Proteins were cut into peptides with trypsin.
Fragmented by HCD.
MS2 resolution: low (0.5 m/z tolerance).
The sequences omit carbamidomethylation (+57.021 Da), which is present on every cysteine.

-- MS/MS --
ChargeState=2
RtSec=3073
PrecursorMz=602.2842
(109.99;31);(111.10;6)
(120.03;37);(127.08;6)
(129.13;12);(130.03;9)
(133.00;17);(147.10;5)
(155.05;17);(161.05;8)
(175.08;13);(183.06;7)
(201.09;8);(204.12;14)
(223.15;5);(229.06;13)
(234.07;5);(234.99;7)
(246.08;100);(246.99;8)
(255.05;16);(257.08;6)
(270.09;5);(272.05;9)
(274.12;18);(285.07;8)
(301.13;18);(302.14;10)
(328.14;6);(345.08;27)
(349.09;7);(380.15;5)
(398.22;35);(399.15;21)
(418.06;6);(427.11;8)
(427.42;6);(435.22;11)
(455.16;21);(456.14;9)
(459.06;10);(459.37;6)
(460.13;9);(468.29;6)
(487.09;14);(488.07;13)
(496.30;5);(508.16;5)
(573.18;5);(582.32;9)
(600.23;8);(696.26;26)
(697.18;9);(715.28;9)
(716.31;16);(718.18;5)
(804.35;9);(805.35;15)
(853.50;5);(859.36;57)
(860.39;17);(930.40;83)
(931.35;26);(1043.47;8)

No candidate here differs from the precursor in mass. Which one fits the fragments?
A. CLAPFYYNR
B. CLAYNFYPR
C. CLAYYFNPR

B; CLAYNFYPR.

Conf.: confident
Interpreted peaks: immonium F 120.03, a1 133.00, y1 175.08, a2 246.08, b2-NH3 257.08, y2 272.05, b2 274.12, b3 345.08, y3 435.22, b4 508.16, y4 582.32, y5 696.26, y5 13C 697.18, y6 859.36, y6 13C 860.39, y7 930.40, y7 13C 931.35, y8 1043.47